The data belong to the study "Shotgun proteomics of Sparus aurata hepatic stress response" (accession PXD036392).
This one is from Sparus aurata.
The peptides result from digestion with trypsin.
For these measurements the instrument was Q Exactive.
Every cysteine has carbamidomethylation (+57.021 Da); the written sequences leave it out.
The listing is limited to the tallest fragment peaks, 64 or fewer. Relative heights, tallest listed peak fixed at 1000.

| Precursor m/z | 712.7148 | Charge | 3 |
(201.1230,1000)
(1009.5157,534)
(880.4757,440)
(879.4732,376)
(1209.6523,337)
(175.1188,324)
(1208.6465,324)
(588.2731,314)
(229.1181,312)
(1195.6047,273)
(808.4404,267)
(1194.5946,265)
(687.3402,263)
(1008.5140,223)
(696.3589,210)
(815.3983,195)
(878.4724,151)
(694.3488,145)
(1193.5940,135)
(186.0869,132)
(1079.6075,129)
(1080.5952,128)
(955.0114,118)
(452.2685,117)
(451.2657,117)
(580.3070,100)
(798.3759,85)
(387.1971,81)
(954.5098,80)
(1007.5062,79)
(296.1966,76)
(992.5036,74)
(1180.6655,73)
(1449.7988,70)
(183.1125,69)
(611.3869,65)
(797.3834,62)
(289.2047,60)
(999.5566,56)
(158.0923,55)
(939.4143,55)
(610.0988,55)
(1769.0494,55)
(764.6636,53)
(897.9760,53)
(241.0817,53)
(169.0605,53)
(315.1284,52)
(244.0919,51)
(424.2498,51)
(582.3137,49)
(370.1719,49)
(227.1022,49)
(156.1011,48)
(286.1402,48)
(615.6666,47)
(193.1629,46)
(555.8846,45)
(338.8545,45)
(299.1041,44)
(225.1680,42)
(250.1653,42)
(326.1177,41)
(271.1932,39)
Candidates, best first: {"DILLRPELEEIQVSNPDR": "99%"}
Elemental formula: C92H154N26O32; Error: +0.2 ppm; Matched intensity: 43%; Bonds covered: 10 of 17; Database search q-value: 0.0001; Protein's organism: Sparus aurata; Precursor neutral mass: 2135.123 Da
Annotation: a2 (201.1230), b10 iso1 (1209.6523), y1 (175.1188), b10 (1208.6465), y5 (588.2731), b2 (229.1181), y6 (687.3402), y7 (815.3983), b9 (1079.6075), y16^2+ iso1 (955.0114), y7-17 (798.3759), y3 (387.1971), y16^2+ (954.5098), b12 (1449.7988), b5 (611.3869), y7-18 (797.3834), y1-17 (158.0923), y15^2+ (897.9760), y3-17 (370.1719)